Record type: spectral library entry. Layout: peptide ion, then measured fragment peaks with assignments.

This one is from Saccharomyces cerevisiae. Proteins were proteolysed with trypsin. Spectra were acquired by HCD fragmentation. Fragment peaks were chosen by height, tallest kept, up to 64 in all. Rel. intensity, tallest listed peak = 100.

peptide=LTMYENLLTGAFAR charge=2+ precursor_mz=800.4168
104.054 76 imm M
120.082 91 imm F
129.104 37
131.008 31
132.312 34
136.077 91 imm Y
175.119 43 y1
186.086 50
215.140 40 b2
275.236 36
326.171 41
328.176 54
426.233 40
521.286 37 y5
555.364 80
622.333 100 y6
735.422 98 y7
736.410 44
831.730 44
962.544 70 y9
1091.589 95 y10
1114.604 42
1254.658 62 y11
1386.705 46
1621.056 36
Certainty: near certain, 99%

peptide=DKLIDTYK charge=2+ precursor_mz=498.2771
101.072 13
104.053 6
110.072 34
112.088 7
120.082 20
129.103 100 y1-18
129.232 7
130.087 31 y1-17
136.076 58 imm Y
143.119 6
145.061 7
147.114 40 y1
157.134 6
158.094 7
167.082 31
173.056 7
175.120 35
185.092 15
185.166 12
187.145 49
191.784 6
199.181 8
209.094 9
215.140 15
226.120 25 b2-18
227.103 7 b2-17
229.131 7
233.096 11
243.082 10
244.098 5
244.131 25 b2
265.118 7
309.162 6
310.176 11 y2
357.219 10 b3
411.229 11 y3
432.257 7 y7-17(2+)
437.254 13
443.804 7
461.814 16
462.809 7
479.828 8
504.241 6
526.250 8 y4
548.286 8
565.314 20
590.327 35
591.280 9
639.338 22 y5
680.338 11
737.360 45
752.425 41 y6
753.397 50
754.413 10
782.465 11
801.371 15
Certainty: near certain, 99%

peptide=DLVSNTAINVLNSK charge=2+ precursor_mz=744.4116
101.071 14
110.071 6
120.082 23
129.103 11 y1-18
136.076 14
143.118 4
147.113 9 y1
171.115 6
175.119 8
176.108 7
186.124 6
187.108 5
201.124 68 a2
202.084 5
214.118 6
221.130 9
228.134 6
229.119 72 b2
231.116 9
234.145 7 y2
249.122 4
286.152 11
327.205 5 int(INV)
328.188 10 b3
331.164 4 y3-17
348.188 11 y3
359.172 9
399.235 8
461.276 15 y4
469.173 7
512.323 4
561.340 5
612.823 5
631.351 10
670.390 10
674.385 13 y6
675.383 14
676.396 6
683.345 7 b7-18
684.335 6
685.349 4
700.360 4
701.358 5 b7
702.352 4
746.384 100
754.399 4
769.453 8 y7-18
787.470 6 y7
788.469 10
859.509 11
898.508 5
960.564 9
985.532 6
1042.556 25
1074.597 5
1075.594 12
1113.589 18
1115.590 5
1144.618 9
1145.609 9
1161.638 14
1162.646 23
1224.633 7
1261.708 5
Certainty: near certain, 99%